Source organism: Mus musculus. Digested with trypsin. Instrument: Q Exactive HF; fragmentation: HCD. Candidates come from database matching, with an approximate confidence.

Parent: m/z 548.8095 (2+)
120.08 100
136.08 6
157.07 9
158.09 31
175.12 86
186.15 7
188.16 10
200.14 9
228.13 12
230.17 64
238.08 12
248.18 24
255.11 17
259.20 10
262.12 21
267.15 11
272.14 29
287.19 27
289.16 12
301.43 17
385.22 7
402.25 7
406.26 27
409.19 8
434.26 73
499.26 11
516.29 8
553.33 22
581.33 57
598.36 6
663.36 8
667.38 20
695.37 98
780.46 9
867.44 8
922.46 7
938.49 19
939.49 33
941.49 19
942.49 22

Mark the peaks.
175.12: y1 +R, 289.16: y2 +N, 402.25: y3 +L, 516.29: y4 +N, 663.36: y5 +F, 287.19: b1 +[TMT6plex]-G, 434.26: b2 +F, 581.33: b3 +F, 695.37: b4 +N, 158.09: y1-NH3, 272.14: y2-NH3, 385.22: y3-NH3, 499.26: y4-NH3, 259.20: a1, 406.26: a2, 553.33: a3, 667.38: a4, 200.14: int NL-CO, 228.13: int NL, 262.12: int FN, 409.19: int FFN, 120.08: imm(F), 230.17: tag ion

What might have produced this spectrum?
- [TMT6plex]-GFFNLNR - 0.99